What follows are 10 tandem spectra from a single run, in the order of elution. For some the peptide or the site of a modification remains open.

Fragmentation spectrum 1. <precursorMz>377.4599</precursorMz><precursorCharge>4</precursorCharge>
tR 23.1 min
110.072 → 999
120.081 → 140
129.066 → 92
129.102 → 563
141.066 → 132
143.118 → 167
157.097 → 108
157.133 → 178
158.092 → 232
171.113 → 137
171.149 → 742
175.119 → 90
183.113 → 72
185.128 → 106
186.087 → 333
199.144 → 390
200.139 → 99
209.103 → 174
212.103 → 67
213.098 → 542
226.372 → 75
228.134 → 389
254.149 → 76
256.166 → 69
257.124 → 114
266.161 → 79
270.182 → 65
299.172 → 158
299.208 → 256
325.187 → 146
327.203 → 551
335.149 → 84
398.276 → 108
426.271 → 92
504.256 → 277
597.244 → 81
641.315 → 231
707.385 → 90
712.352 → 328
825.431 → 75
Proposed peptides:
1. VVAGVANALAHKYH[Carbamidomethyl]	0.75
Fragment annotation: 110.072 -> immonium H, 129.066 -> internal AG, 129.102 -> internal GV-CO, 143.118 -> internal VA-CO, 157.097 -> internal GV, 157.133 -> internal AL-CO, 158.092 -> internal AN-CO, 171.113 -> internal VA, 171.149 -> a2, 185.128 -> internal AL, 186.087 -> internal AN, 199.144 -> b2, 209.103 -> internal AH, 213.098 -> y1, 228.134 -> internal VAG, 256.166 -> internal ALA, 257.124 -> internal ANA, 266.161 -> internal HK, 270.182 -> b3, 299.172 -> internal NAL, 299.208 -> a4, 327.203 -> b4, 398.276 -> a5, 426.271 -> b5, 504.256 -> y3, 641.315 -> y4, 712.352 -> y5, 825.431 -> y6

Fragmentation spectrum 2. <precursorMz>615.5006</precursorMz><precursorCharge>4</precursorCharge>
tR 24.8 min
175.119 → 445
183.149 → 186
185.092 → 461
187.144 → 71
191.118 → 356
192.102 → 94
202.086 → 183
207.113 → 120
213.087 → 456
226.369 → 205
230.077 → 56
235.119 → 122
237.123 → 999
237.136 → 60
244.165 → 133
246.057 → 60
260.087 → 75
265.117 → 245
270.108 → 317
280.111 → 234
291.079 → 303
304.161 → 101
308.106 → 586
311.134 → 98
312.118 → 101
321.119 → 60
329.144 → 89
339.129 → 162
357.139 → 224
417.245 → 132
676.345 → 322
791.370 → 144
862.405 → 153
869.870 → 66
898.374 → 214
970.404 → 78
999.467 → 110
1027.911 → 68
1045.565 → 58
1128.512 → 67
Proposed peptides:
1. FC[Carbamidomethyl]PDGSPSEC[Carbamidomethyl]H[Carbamidomethyl]EHADC[Carbamidomethyl]VLER	0.55
2. FC[Carbamidomethyl]PDGSPSE[Carbamidomethyl]C[Carbamidomethyl]HEHADC[Carbamidomethyl]VLER	0.15
Fragment annotation (top candidate): 175.119 -> y1, 260.087 -> internal DGS, 270.108 -> internal PDG, 280.111 -> a2, 304.161 -> y2, 308.106 -> b2, 329.144 -> internal GSPS, 357.139 -> internal PDGS, 417.245 -> y3, 676.345 -> y5, 791.370 -> y6, 862.405 -> y7, 898.374 -> y14++, 970.404 -> y16++, 999.467 -> y8, 1027.911 -> y17++, 1128.512 -> y9

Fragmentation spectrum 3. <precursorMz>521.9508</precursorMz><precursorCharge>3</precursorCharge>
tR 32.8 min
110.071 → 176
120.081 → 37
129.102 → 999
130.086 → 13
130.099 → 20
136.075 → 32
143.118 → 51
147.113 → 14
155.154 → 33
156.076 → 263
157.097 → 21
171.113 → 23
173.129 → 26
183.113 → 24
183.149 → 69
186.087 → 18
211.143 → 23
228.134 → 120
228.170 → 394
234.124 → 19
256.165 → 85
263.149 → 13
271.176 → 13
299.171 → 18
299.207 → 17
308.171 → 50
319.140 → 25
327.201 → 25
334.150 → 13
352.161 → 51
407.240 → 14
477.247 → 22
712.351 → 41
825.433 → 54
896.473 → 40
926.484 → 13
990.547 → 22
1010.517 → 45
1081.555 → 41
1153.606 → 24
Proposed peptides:
1. INVGGLNH[Carbamidomethyl]EVLWR	0.30
2. KLENMYHLFQLK	0.10
3. INVGGLNHE[Carbamidomethyl]VLWR	0.05
Fragment annotation (top candidate): 110.071 -> immonium H, 228.134 -> b2, 299.207 -> a3, 327.201 -> b3, 896.473 -> y6, 1010.517 -> y7

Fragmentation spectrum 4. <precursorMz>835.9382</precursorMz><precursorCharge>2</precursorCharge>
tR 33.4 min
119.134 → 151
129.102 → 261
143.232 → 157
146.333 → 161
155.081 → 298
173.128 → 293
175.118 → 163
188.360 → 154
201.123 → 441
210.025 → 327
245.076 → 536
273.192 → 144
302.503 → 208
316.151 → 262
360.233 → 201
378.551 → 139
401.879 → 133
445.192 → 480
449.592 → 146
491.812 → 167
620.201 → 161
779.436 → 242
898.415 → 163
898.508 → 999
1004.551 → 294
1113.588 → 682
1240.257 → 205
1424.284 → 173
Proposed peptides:
1. SLDEISQPAQELK[Carbamidomethyl]R	0.70
2. SLDEISQPAQE[Carbamidomethyl]LKR	0.05
Fragment annotation (top candidate): 173.128 -> a2, 175.118 -> y1, 201.123 -> b2, 245.076 -> internal DE, 316.151 -> b3, 360.233 -> y2, 445.192 -> b4, 898.508 -> y7, 1113.588 -> y9

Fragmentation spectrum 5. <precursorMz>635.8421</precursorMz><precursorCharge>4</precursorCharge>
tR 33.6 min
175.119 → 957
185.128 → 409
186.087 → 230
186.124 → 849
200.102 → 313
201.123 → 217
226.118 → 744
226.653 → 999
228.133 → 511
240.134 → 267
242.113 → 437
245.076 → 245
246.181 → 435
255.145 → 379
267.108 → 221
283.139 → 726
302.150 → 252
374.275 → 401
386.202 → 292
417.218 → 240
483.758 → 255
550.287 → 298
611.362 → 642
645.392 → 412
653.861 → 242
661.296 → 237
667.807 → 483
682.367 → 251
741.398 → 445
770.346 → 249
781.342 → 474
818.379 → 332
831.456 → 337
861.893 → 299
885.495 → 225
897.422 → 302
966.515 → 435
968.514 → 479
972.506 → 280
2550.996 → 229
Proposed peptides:
1. [Carbamidomethyl]-KAEEEHLGILGPQLHADVGDKVK	0.30
2. K[Carbamidomethyl]AEEEHLGILGPQLHADVGDKVK	0.05
Fragment annotation (top candidate): 186.124 -> b1, 240.134 -> b2-NH3, 246.181 -> y2, 283.139 -> internal GPQ, 374.275 -> y3, 386.202 -> b3, 645.392 -> y6, 653.861 -> y12++, 682.367 -> y13++, 781.342 -> b6, 831.456 -> y8, 968.514 -> y9

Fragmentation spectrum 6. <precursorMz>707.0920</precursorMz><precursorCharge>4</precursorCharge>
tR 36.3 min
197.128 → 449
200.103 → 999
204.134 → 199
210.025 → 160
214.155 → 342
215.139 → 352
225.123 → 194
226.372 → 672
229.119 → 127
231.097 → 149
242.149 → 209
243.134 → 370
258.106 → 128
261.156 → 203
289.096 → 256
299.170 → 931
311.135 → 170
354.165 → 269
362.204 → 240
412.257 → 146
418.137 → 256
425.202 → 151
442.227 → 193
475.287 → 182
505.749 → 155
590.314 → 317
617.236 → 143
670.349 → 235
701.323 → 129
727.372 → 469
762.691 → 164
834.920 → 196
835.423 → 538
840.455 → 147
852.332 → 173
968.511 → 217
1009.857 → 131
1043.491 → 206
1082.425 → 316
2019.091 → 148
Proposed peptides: unidentified

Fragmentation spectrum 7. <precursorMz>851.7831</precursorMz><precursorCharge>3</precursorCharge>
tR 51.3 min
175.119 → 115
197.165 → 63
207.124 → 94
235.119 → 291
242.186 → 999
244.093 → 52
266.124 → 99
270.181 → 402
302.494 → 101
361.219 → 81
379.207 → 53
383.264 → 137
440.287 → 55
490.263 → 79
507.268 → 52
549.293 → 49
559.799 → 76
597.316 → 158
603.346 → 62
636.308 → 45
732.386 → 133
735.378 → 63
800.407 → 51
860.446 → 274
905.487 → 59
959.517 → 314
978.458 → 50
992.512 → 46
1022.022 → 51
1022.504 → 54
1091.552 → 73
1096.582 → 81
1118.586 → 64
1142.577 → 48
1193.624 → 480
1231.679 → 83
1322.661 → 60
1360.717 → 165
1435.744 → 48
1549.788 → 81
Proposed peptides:
1. [Carbamidomethyl]-VILGAHQEVNLEPHVQEIEVSR	0.70
Fragment annotation: 175.119 -> y1, 207.124 -> internal PH-CO, 235.119 -> internal PH, 242.186 -> a2, 266.124 -> internal HQ, 270.181 -> b2, 361.219 -> y3, 379.207 -> internal LGAH, 383.264 -> b3, 440.287 -> b4, 490.263 -> y4, 559.799 -> b10++, 597.316 -> y10++, 603.346 -> y5, 732.386 -> y6, 860.446 -> y7, 905.487 -> b8, 959.517 -> y8, 1022.022 -> y17++, 1096.582 -> y9, 1118.586 -> b10, 1142.577 -> y20++, 1193.624 -> y10, 1231.679 -> b11, 1322.661 -> y11, 1360.717 -> b12, 1435.744 -> y12, 1549.788 -> y13

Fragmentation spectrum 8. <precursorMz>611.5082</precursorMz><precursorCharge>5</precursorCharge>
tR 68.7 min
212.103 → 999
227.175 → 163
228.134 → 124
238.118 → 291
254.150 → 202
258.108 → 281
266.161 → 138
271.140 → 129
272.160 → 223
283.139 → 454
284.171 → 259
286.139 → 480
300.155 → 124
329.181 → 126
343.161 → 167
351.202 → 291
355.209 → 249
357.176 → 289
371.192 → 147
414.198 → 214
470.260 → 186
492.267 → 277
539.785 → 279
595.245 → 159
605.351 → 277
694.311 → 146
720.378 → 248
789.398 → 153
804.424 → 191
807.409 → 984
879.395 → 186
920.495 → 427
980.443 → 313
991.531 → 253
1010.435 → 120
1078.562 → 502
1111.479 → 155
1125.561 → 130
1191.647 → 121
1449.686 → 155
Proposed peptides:
1. VADALTNAVAH[Carbamidomethyl]VDDMPNALSALSDLHAHK	0.25
2. [Carbamidomethyl]-VADALTNAVAHVDDMPNALSALSDLHAHK	0.25
3. VADALTNAVAHVD[Carbamidomethyl]DMPNALSALSDLHAHK	0.05
4. VADALTNAVAHVDD[Carbamidomethyl]MPNALSALSDLHAHK	0.05
Fragment annotation (top candidate): 212.103 -> internal PN, 254.150 -> internal ALS-H2O, 258.108 -> internal ADA, 266.161 -> y2-H2O, 272.160 -> internal ALS, 283.139 -> internal PNA, 284.171 -> y2, 286.139 -> b3, 300.155 -> internal DAL, 329.181 -> a4, 355.209 -> y3, 357.176 -> b4, 371.192 -> internal ADAL, 470.260 -> b5, 492.267 -> y4, 539.785 -> y10++, 605.351 -> y5, 720.378 -> y6, 789.398 -> y7-H2O, 807.409 -> y7, 920.495 -> y8, 991.531 -> y9, 1078.562 -> y10, 1191.647 -> y11, 1449.686 -> b14

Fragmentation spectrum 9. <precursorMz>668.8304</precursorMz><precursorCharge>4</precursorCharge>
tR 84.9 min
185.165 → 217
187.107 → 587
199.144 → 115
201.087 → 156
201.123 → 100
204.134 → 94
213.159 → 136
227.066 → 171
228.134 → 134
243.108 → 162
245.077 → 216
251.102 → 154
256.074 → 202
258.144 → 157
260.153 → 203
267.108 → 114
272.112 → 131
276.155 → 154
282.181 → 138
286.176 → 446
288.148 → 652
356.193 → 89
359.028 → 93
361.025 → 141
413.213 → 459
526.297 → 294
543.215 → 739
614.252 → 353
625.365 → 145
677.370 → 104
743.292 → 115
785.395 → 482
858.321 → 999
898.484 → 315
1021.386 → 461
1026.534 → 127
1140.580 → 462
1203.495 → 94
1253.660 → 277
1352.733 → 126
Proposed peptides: none found

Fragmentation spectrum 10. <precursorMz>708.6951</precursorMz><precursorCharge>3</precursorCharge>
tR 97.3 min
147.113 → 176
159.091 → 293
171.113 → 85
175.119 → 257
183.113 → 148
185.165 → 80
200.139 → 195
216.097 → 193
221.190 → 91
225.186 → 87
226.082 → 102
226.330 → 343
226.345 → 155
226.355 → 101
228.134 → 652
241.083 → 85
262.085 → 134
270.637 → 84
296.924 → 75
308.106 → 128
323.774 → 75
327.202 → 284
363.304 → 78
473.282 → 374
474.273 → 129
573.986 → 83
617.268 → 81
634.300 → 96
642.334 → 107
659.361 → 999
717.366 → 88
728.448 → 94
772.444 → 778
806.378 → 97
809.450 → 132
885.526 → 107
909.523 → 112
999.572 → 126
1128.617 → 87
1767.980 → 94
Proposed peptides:
1. [Carbamidomethyl]-LGVFC[Carbamidomethyl]FSQENIIWANLR	0.90
Fragment annotation: 159.091 -> immonium W, 171.113 -> b1, 175.119 -> y1, 200.139 -> a2, 216.097 -> internal SQ, 228.134 -> b2, 308.106 -> internal FC[Carbamidomethyl], 327.202 -> b3, 473.282 -> y4, 474.273 -> b4, 634.300 -> b5, 642.334 -> y5-NH3, 659.361 -> y5, 772.444 -> y6, 885.526 -> y7, 999.572 -> y8, 1128.617 -> y9

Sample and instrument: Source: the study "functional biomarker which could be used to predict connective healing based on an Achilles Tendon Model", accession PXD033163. Sample source (organism): Homo sapiens. Conditions of this sample: material: Achilles tendon biopsy; clinical group: acute Achilles tendon rupture; method: C18 nanoLC, Q Exactive HF, data-dependent HCD. Enzymatic digestion was performed using trypsin. Fragmentation: HCD.